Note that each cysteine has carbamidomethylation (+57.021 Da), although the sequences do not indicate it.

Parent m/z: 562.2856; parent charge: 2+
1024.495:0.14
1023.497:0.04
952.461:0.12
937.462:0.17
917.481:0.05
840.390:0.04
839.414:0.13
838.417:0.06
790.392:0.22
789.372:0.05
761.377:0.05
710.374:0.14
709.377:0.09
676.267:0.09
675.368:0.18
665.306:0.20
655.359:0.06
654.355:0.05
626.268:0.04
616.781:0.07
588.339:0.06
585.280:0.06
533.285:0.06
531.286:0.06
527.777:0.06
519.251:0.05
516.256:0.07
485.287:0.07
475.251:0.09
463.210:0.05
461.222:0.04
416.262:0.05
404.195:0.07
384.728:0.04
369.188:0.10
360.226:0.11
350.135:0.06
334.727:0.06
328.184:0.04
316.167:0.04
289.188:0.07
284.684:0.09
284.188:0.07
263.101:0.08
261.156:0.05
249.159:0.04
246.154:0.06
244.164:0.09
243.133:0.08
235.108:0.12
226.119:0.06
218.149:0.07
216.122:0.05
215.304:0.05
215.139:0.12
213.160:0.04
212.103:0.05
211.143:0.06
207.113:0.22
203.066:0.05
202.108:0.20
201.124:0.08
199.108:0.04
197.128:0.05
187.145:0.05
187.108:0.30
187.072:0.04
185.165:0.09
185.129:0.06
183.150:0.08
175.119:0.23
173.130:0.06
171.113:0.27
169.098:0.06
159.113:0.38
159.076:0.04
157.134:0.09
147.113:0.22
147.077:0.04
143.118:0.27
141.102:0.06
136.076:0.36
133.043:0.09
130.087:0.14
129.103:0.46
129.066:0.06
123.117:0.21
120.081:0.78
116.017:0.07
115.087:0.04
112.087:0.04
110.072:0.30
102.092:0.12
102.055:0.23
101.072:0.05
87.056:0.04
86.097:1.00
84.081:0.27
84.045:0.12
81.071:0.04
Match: VSFDSIDAAAK (confident, 99%)
PTMs: none | Chemical formula: C49H78N12O18 | Calculated mass: 1122.5557 Da | Precursor error: +0.8 ppm | Bond coverage: 10 of 10 | Precursor neutral mass: 1122.557 Da | Stretches of unproven order: none
Ions assigned:
mz,ion
84.081,immonium K-NH3
86.097,immonium L/I
120.081,immonium F
129.103,y1-H2O
130.087,y1-NH3
147.113,y1
159.113,a2
169.098,b2-H2O
187.108,b2
201.124,y2-NH3
218.149,y2
289.188,y3
316.167,b3-H2O
350.135,int SFD
360.226,y4
475.251,y5
588.339,y6
675.368,y7
790.392,y8
937.462,y9
1024.495,y10

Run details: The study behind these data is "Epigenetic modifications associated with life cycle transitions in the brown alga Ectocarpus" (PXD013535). Organism: Ectocarpus siliculosus. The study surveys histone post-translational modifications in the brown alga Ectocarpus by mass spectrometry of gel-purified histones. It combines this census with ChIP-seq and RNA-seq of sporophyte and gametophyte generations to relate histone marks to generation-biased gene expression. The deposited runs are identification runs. Conditions of this sample: strain: Ec32; material: histones from isolated nuclei; extract: acid-extracted histones, SDS-PAGE gel band, protease digest. Digestion was done with trypsin. Acquired on Q Exactive HF-X with HCD.